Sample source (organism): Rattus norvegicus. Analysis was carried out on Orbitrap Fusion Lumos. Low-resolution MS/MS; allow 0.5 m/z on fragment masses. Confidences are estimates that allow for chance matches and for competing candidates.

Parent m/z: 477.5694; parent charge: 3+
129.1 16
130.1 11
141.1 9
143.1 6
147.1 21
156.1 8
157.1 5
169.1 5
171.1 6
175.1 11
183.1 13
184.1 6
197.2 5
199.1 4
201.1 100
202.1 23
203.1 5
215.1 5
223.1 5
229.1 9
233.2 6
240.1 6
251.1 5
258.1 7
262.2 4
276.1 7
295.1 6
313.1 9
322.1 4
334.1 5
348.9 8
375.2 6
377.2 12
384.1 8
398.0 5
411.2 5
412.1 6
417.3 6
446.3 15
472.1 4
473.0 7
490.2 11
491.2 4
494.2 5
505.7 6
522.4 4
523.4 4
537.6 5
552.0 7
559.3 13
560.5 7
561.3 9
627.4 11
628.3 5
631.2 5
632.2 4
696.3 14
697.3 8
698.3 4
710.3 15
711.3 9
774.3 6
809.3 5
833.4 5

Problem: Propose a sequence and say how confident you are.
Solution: DLQSNVM(+15.99)HLTEK, probability 99%

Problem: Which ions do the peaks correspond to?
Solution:
147.1 y1
276.1 y2
377.2 y3
490.2 y4
627.4 y5
774.3 y6
494.2 y8²⁺
229.1 b2
129.1 y1-H2O
258.1 y2-H2O
201.1 a2
491.2 y4 13C
628.3 y5 13C

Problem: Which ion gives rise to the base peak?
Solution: For m/z 201.1, the assignment is a2: the first 2 residues (DL), charge 1+, minus CO.